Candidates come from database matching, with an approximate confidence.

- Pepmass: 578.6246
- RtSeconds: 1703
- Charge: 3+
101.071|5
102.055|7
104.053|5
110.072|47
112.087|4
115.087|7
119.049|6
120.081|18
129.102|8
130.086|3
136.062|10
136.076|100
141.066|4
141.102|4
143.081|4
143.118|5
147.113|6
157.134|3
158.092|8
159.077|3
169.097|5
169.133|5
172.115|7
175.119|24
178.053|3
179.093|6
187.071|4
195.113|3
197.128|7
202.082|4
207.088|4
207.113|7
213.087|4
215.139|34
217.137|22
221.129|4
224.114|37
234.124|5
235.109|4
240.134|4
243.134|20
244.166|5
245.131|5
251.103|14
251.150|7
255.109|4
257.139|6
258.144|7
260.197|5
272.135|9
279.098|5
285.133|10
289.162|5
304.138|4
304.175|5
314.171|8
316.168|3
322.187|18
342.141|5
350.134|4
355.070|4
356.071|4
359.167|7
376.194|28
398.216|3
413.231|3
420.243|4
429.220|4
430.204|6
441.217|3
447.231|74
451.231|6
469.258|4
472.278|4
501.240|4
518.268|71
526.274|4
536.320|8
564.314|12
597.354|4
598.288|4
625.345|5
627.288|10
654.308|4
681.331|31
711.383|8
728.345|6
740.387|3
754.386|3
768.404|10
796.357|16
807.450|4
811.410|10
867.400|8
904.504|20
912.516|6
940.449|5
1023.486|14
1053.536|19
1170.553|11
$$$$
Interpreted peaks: 175.12 y1 | 289.16 y2 | 376.19 y3 | 447.23 y4 | 518.27 y5 | 681.33 y6 | 796.36 y7 | 867.40 y8 | 1023.49 y10 | 1170.55 y11 | 654.31 y12²⁺ | 243.13 b2 | 314.17 b3 | 564.31 b5 | 711.38 b6 | 768.40 b7 | 1053.54 b10 | 158.09 y1-NH3 | 272.14 y2-NH3 | 359.17 y3-NH3 | 429.22 y4-H2O | 430.20 y4-NH3 | 501.24 y5-NH3 | 215.14 a2 | 536.32 a5 | 115.09 internal AA-CO | 141.07 internal AS-H2O | 143.08 internal AA | 159.08 internal AS | 187.07 internal AD | 202.08 internal SN | 207.11 internal YA-CO | 235.11 internal YA | 251.10 internal DY-CO | 251.15 internal LH | 257.14 internal HF-CO | 279.10 internal DY | 285.13 internal HF | 322.19 internal ALH | 350.13 internal ADY | 398.22 internal LHF | 451.23 internal EALH | 469.26 internal ALHF | 102.06 immonium E | 110.07 immonium H | 112.09 immonium R-NH3 | 120.08 immonium F | 136.08 immonium Y
Match: LEALHFGVADYAASNR - 99%
Mods: none
Molecular formula: C77H116N22O24
Monoisotopic mass: 1732.8533 Da
Error: -0.8 ppm
Intensity explained: 69%
Backbone bonds with an ion: 14 of 15
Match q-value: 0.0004
Residues the ladder does not order: L1-E2

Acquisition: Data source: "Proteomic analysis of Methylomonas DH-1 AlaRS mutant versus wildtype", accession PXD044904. In terms of species, the sample is from Methylomonas sp. Cleavage enzyme: trypsin. Spectra from Q Exactive Plus, fragmentation method HCD.